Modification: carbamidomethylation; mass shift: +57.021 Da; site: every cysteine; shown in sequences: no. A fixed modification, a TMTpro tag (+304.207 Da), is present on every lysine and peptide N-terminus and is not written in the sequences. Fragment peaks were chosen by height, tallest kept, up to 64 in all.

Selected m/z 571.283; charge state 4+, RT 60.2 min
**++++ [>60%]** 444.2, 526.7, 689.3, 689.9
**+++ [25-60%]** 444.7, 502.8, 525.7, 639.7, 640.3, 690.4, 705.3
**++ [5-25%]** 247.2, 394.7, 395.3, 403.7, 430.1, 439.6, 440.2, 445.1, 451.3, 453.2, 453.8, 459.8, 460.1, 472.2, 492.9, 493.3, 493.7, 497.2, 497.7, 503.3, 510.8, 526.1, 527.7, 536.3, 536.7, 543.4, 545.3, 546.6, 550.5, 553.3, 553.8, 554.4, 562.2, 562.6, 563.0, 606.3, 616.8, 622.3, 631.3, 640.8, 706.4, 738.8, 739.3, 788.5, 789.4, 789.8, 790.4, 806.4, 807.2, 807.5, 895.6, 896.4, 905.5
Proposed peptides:
1) DEGVTVVEVGDWEHHNR: confident
Modifications: only the fixed ones
Calculated monoisotopic mass: 2281.1048 Da
Share of listed intensity explained: 38%
Protein match: N-acetylmuramoyl-L-alanine amidase domain-containing protein (KY5_5376c, A0A291QFY1)
Precursor neutral mass: 2281.103 Da
Order taken from the database: D1-G3, E8-V9, W12-R17
Identified fragments:
439.6: y6^2
497.2: y7^2
525.7: y8^2
639.7: y10^2
689.3: y11^2
460.1: y11^3
738.8: y12^2
789.4: y13^2
526.7: y13^3
606.3: b3
705.3: b4
806.4: b5
905.5: b6
616.8: b9^2
545.3: y4-H2O
788.5: b5-H2O
706.4: b4+i
807.2: b5+i

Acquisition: The sample derives from Streptomyces formicae. Recorded for this sample: material: whole-cell biomass; medium: SFM agar; time: 5 days growth. Digestion: trypsin. Acquisition details: instrument Orbitrap Eclipse, fragmentation CID. MS2 resolution: low (0.5 m/z tolerance).